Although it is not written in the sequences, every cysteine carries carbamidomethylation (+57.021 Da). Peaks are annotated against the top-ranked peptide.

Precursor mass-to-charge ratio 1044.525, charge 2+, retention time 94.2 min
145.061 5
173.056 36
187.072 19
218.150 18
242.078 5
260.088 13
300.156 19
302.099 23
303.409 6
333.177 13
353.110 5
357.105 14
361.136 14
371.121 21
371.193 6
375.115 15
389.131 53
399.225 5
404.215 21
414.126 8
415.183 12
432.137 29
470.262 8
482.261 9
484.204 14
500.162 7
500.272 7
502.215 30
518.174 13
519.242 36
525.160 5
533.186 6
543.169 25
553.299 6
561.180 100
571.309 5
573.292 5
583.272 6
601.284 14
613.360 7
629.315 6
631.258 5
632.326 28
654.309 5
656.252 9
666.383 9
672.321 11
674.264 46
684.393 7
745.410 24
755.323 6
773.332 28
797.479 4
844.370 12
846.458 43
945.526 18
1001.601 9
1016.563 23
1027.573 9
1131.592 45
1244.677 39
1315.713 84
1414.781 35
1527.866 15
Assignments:
218.15: y2
333.18: y3
404.22: y4
519.24: y5
632.33: y6
745.41: y7
846.46: y8
945.53: y9
1016.56: y10
1131.59: y11
1244.68: y12
1315.71: y13
1414.78: y14
1527.87: y15
173.06: b1
260.09: b2
375.12: b3
432.14: b4
561.18: b5
674.26: b6
773.33: b7
844.37: b8
502.22: y5-NH3
500.27: y10-NH3++
242.08: b2-H2O
357.11: b3-H2O
414.13: b4-H2O
543.17: b5-H2O
656.25: b6-H2O
755.32: b7-H2O
145.06: a1
533.19: a5
187.07: int GE
300.16: int GEL
302.10: int DGE
371.19: int ALDA
389.13: int SDGE
399.23: int GELV
415.18: int DGEL
Sequence: [Carbamyl]-ESDGELVALDAVTLLDADAK
Certainty: probable, 90%
Mods: carbamylation on the N-terminus | Chemical formula: C88H146N22O36 | Explained intensity: 82% | From protein: ATP-citrate lyase, beta subunit (aclB, A0A0S4KS93) | Position in protein: 196-215 | Species: Candidatus Nitrospira | Residues the ladder does not order: A19-K20

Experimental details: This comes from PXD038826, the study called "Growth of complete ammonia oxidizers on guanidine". The material is from Candidatus Nitrospira inopinata. Proteins were cut into peptides with trypsin. Instrument: Q Exactive HF (fragmentation by HCD).